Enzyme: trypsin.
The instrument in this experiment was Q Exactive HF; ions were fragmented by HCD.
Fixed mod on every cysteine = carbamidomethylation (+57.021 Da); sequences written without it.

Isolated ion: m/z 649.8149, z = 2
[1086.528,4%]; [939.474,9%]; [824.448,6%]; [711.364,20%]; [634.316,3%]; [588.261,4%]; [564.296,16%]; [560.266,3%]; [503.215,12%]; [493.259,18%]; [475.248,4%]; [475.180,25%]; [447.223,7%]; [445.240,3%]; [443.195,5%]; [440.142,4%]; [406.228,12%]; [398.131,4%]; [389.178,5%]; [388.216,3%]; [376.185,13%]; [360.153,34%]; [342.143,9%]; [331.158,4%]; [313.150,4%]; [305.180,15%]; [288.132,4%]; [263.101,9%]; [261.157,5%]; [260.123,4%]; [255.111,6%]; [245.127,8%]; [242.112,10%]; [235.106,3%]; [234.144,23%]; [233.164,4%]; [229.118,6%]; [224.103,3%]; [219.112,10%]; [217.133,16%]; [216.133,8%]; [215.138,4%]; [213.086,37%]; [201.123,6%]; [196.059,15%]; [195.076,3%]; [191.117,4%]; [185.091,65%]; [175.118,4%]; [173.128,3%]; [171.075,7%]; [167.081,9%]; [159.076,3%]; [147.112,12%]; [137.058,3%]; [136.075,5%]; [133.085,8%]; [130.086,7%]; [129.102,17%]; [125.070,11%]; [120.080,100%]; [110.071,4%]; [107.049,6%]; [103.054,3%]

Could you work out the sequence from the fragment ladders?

Precursor neutral mass is 1297.615 Da (m/z 649.8149, charge state 2+).

y ladder from the C-terminus, baseline water + proton = 19.018:
y1 147.112: +128.094 = K
y2 234.144: +87.032 = S
y3 305.180: +71.036 = A
y4 406.228: +101.048 = T
y5 493.259: +87.031 = S
y6 564.296: +71.037 = A
y7 711.364: +147.068 = F
y8 824.448: +113.084 = L/I
y9 939.474: +115.026 = D
From the last y ion to the whole peptide (MH+): 359.15 = a gap that this step does not resolve

b fragments, read from the N-terminus, starting with one proton (1.007):
b2 213.086: +212.079 = possibly D + P
b3 360.153: +147.067 = F
b4 475.180: +115.027 = D
b5 588.261: +113.081 = L/I

So far the sequence reads <212.079>FDLFASTASK, with masses in place of the unread parts. L stands for leucine or isoleucine, which have the same mass.

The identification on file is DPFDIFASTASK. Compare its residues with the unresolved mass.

212.079 Da is DP, whose residues add up to 212.080.
The whole peptide comes to 1297.619 Da, against 1297.615 measured.

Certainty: very high, 99%
Explained peaks: imm(F) at 120.080, y1-H2O at 129.102, y1-NH3 at 130.086, y1 at 147.112, AS internal at 159.076, a2 at 185.091, FA-CO internal at 191.117, b2-H2O at 195.076, DI-CO internal at 201.123, b2 at 213.086, y2-H2O at 216.133, PF-CO internal at 217.133, FA internal at 219.112, DI internal at 229.118, IF-CO internal at 233.164, y2 at 234.144, FD-CO internal at 235.106, AST-H2O internal at 242.112, PF internal at 245.127, AST internal at 260.123, IF internal at 261.157, FD internal at 263.101, y3 at 305.180, ASTA internal at 331.158, b3-H2O at 342.143, b3 at 360.153, FDI internal at 376.185, y4-H2O at 388.216, y4 at 406.228, DIFA internal at 447.223, b4 at 475.180, y5-H2O at 475.248, y5 at 493.259, a5 at 560.266, y6 at 564.296, b5 at 588.261, y7 at 711.364, y8 at 824.448, y9 at 939.474